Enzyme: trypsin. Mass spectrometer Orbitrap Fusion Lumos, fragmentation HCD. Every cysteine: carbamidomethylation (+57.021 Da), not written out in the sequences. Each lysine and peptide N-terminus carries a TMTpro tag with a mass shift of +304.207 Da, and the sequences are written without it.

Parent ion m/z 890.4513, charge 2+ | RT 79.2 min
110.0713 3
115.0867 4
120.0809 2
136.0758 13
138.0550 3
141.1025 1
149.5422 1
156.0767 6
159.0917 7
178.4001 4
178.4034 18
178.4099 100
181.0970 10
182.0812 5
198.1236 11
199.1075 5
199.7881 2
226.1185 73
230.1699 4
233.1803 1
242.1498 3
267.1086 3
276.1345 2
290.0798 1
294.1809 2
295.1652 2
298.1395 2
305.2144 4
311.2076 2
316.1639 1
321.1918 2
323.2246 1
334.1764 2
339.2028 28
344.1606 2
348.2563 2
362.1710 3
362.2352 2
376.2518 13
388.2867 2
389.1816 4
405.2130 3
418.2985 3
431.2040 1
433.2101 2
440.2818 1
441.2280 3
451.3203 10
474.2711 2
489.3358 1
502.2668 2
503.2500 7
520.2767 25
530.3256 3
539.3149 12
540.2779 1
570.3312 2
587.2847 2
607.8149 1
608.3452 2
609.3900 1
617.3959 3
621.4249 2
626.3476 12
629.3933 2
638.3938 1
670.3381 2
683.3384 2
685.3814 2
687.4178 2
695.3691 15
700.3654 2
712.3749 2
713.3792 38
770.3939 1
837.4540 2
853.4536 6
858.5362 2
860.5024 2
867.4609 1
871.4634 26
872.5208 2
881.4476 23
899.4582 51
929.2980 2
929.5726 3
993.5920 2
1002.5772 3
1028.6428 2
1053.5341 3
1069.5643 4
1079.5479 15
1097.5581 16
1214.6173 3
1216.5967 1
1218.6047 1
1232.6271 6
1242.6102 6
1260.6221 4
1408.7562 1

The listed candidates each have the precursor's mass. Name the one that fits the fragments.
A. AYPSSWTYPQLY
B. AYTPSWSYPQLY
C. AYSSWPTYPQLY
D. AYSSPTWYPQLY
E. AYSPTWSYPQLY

Candidate C: AYSSWPTYPQLY.

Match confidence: 0.99
Ions assigned:
182.0812 y1
295.1652 y2
520.2767 y4
683.3384 y5
881.4476 y7
376.2518 b1
539.3149 b2
626.3476 b3
713.3792 b4
899.4582 b5
1097.5581 b7
1260.6221 b8
405.2130 y3-H2O
502.2668 y4-H2O
503.2500 y4-NH3
695.3691 b4-H2O
1079.5479 b7-H2O
1242.6102 b8-H2O
348.2563 a1
685.3814 a4
871.4634 a5
1069.5643 a7
1232.6271 a8
339.2028 internal PQL
344.1606 internal PTY-H2O
362.1710 internal PTY
389.1816 internal YPQ
587.2847 internal PTYPQ
700.3654 internal PTYPQL
136.0758 imm Y
159.0917 imm W
305.2144 cleaved tag